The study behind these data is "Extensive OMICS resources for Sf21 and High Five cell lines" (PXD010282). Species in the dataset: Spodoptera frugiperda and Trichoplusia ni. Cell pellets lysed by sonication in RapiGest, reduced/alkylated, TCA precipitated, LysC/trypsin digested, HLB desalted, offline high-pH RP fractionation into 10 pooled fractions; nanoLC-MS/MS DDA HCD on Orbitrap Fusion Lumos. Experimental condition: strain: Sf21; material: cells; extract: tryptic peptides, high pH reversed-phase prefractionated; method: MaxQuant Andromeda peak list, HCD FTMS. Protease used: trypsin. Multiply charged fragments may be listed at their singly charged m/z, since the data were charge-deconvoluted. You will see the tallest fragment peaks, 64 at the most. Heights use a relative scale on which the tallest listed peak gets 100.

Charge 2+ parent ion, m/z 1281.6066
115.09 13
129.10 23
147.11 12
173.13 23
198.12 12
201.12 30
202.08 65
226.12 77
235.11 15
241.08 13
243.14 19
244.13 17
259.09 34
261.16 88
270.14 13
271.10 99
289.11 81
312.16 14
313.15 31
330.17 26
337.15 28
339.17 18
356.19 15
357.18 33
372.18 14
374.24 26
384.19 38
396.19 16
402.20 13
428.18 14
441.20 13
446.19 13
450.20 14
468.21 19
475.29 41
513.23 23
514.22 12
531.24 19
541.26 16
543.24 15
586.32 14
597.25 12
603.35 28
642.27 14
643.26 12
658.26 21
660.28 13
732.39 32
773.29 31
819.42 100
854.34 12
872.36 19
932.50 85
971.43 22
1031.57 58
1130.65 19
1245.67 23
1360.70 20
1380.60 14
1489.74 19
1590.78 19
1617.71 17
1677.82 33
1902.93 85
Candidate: SNSLEEPQSTEDDVVLSEQTINK
Match confidence: very strong
Alternatives: n/a
Monoisotopic mass: 2561.1981 Da
Intensity explained: 81%
Bond coverage: 20 of 22
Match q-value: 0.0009
Ion assignments: y1 at 147.11, y2 at 261.16, y3 at 374.24, y4 at 475.29, y5 at 603.35, y6 at 732.39, y7 at 819.42, y8 at 932.50, y9 at 1031.57, y10 at 1130.65, y11 at 1245.67, y12 at 1360.70, y13 at 1489.74, y14 at 1590.78, y15 at 1677.82, y17 at 1902.93, b2 at 202.08, b3 at 289.11, b4 at 402.20, b5 at 531.24, b6 at 660.28, y1-H2O at 129.10, y2-NH3 at 244.13, y5-NH3 at 586.32, b3-H2O at 271.10, b4-H2O at 384.19, b5-H2O at 513.23, b5-NH3 at 514.22, b6-H2O at 642.27, b6-NH3 at 643.26, int SL-CO at 173.13, int PQ-CO at 198.12, int SL at 201.12, int PQ at 226.12, int EE-H2O at 241.08, int LE at 243.14, int EE at 259.09, int SLE-H2O at 312.16, int PQS at 313.15, int SLE at 330.17, int LEE at 372.18, int QSTE at 446.19, int PQSTE at 543.24, int PQSTED at 658.26